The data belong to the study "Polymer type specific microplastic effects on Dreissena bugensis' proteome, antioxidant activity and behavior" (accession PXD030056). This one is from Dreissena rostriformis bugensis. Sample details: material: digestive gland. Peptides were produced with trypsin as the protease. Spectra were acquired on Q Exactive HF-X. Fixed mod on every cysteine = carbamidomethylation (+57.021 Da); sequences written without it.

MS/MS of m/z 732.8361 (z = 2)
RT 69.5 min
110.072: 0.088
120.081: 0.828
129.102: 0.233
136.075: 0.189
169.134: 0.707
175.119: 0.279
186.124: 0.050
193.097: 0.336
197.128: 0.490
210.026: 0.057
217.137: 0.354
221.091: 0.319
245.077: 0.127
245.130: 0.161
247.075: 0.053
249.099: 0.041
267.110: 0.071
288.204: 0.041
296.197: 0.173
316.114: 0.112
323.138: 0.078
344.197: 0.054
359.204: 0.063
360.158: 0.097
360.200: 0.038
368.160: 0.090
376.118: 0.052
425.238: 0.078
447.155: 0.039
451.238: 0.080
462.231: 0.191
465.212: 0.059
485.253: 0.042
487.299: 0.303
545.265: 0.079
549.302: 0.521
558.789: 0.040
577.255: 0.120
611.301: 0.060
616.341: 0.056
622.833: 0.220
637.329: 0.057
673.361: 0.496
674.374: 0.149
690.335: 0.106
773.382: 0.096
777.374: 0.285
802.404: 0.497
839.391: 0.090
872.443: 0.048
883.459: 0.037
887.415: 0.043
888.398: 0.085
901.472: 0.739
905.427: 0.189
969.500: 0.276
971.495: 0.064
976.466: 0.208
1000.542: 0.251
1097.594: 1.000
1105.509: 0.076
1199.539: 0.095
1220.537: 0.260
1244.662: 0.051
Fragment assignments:
217.14: a(2)
777.37: y(7)
175.12: y(1)
1220.54: y(11)
976.47: y(9)
462.23: y(4)
905.43: y(8)
245.13: b(2)
577.26: y(5)
316.11: int. DEA
690.34: y(6)
360.16: b(3)
888.40: b(8)
1105.51: y(10)
376.12: int. MDE
887.42: y(8)-H2O
447.16: int. MDEA
Ranked matches:
- LMDEAQSLDTADR: 0.99
Mods: none
Molecular formula: C58H97N17O25S
Calculated mass: 1463.6562 Da
Error: +1.0 ppm
Bonds covered: 9 of 12
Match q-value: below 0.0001
From protein: N-alpha-acetyltransferase 15, NatA auxiliary subunit (DPMN_159697, A0A9D4IN35)
Residues: 295-307
Neutral mass: 1463.658 Da
Residues the ladder does not order: L1-M2, T10-D12
Likely also present: GYFPVVEGEPSRK [z=2] - b(2) 221.09, b(3) 368.16, b(4) 465.21, y(4) 487.30, y(5) 616.34, y(6) 673.36, y(7) 802.40, y(8) 901.47, y(9) 1000.54, y(10) 1097.59, y(11) 1244.66